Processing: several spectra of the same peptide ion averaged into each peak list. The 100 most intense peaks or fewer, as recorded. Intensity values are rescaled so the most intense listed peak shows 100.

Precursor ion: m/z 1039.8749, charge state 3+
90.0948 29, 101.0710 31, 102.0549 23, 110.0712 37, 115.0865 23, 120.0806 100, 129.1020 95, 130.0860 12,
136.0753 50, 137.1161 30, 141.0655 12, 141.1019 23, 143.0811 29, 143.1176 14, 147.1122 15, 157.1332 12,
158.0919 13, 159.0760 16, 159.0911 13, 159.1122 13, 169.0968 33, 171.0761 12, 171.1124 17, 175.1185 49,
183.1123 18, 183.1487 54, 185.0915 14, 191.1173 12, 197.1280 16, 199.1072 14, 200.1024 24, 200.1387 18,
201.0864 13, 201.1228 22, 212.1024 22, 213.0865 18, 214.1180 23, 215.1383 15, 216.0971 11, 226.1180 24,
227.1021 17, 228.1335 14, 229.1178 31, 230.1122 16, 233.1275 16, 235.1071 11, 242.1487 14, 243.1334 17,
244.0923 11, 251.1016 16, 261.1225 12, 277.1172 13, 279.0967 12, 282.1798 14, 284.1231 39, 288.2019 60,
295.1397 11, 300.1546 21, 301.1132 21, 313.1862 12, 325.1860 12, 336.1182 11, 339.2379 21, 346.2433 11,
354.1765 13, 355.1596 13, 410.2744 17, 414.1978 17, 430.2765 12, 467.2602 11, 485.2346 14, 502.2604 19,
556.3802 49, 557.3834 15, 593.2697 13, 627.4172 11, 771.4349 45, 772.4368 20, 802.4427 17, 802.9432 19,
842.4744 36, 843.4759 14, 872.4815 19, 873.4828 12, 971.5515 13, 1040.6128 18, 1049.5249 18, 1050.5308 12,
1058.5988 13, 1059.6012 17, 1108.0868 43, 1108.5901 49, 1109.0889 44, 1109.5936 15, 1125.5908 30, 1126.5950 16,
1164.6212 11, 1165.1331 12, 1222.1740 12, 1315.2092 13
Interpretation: AAAFEGELIPASQ(+0.98)IDRLATLPTYEEAIAR, tentative; else AAAFEGELIPASQIDRLATLPTYEEAIAR(+0.98), doubtful
Peaks accounted for under the best match: 102.0549 = immonium E; 115.0865 = a(2); 120.0806 = immonium F; 136.0753 = immonium Y; 143.0811 = b(2); 158.0919 = y(1)-NH3; 175.1185 = y(1); 214.1180 = b(3); 430.2765 = y(4); 802.4427 = y(14)++; 802.9432 = y(14)++ isotope; 1049.5249 = y(9); 1050.5308 = y(9) isotope; 1125.5908 = b(22)-NH3++

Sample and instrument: The analysed material came from Escherichia coli. MS/MS fragmentation: HCD.